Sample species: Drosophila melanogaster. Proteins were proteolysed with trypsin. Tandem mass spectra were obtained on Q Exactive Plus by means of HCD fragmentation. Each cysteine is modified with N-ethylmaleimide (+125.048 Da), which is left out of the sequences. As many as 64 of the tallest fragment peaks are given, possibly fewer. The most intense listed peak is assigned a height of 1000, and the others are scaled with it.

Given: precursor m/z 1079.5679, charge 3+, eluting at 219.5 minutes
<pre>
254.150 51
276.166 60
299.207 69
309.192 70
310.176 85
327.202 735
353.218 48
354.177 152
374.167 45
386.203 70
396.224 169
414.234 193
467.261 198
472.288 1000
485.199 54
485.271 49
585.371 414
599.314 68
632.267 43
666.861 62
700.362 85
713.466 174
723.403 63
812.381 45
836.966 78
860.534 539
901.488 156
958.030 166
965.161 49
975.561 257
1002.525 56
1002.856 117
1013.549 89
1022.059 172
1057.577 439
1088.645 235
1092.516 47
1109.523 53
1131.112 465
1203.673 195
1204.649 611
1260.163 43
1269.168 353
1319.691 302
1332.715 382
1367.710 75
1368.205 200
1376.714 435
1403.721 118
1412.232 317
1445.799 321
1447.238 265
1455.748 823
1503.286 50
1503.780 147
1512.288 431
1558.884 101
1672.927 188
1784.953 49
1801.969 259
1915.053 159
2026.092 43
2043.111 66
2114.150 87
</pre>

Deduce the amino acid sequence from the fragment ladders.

Precursor (3+) at m/z 1079.5679: neutral mass 3235.682 Da.

y fragments, read from the C-terminus, starting with one water and one proton (19.018):
y2 276.166: +257.148 = a mass that would fit E + K, or R + T
y4 472.288: +196.122 = a mass that would fit P + V
y5 585.371: +113.083 = L/I
y6 713.466: +128.095 = K
y7 860.534: +147.068 = F
y8 975.561: +115.027 = D
y9 1088.645: +113.084 = L/I
y10 1203.673: +115.028 = D
y11 1332.715: +129.042 = E
y12 1445.799: +113.084 = L/I
y13 1558.884: +113.085 = L/I
y14 1672.927: +114.043 = N
y15 1801.969: +129.042 = E
y16 1915.053: +113.084 = L/I
y17 2043.111: +128.058 = Q
y18 2114.150: +71.039 = A
From: last y ion; to: whole peptide (MH+); difference: 1122.54 = an open gap

b ladder, read from the N-terminal end, beginning with a proton (1.007):
b? 327.202: +326.195 = an open gap
b? 414.234: +87.032 = S
b? 485.271: +71.037 = A
b? 599.314: +114.043 = N
b? 700.362: +101.048 = T

Given the precursor mass, the b ion at 700.362 and the y ion at 2114.150 break bonds that are 423.18 apart: an open gap

Putting the steps together: (326.195 Da)SANT(423.18 Da)AQLENLLEDLDFKL(196.122 Da)(257.148 Da). This is not a full sequence. I and L are not distinguished.

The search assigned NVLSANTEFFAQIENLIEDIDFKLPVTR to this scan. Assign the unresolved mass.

NVL weighs 326.195, for the gap of 326.195.
EFF weighs 423.179, for the gap of 423.18.
PV weighs 196.121, for the gap of 196.122.
TR weighs 257.149, for the gap of 257.148.
Whole peptide: calculated 3235.676 Da, measured 3235.682.

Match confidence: secure, 99%
Interpreted peaks:
mz,ion
276.166,y2
299.207,a3
309.192,b3-H2O
310.176,b3-NH3
327.202,b3
374.167,int SANT
386.203,int LSAN
396.224,b4-H2O
414.234,b4
467.261,b5-H2O
472.288,y4
485.271,b5
585.371,y5
599.314,b6
666.861,y11(2+)
700.362,b7
713.466,y6
723.403,y12(2+)
812.381,b8-NH3
836.966,y14(2+)
860.534,y7
901.488,y15(2+)
958.030,y16(2+)
975.561,y8
1013.549,y17-NH3(2+)
1022.059,y17(2+)
1057.577,y18(2+)
1088.645,y9
1131.112,y19(2+)
1203.673,y10
1204.649,y20(2+)
1260.163,y21-H2O(2+)
1269.168,y21(2+)
1319.691,y22(2+)
1332.715,y11
1367.710,y23-H2O(2+)
1368.205,y23-NH3(2+)
1376.714,y23(2+)
1403.721,y24-NH3(2+)
1412.232,y24(2+)
1445.799,y12
1447.238,y25-NH3(2+)
1455.748,y25(2+)
1503.286,y26-H2O(2+)
1503.780,y26-NH3(2+)
1512.288,y26(2+)
1558.884,y13
1672.927,y14
1784.953,y15-NH3
1801.969,y15
1915.053,y16
2026.092,y17-NH3
2043.111,y17
2114.150,y18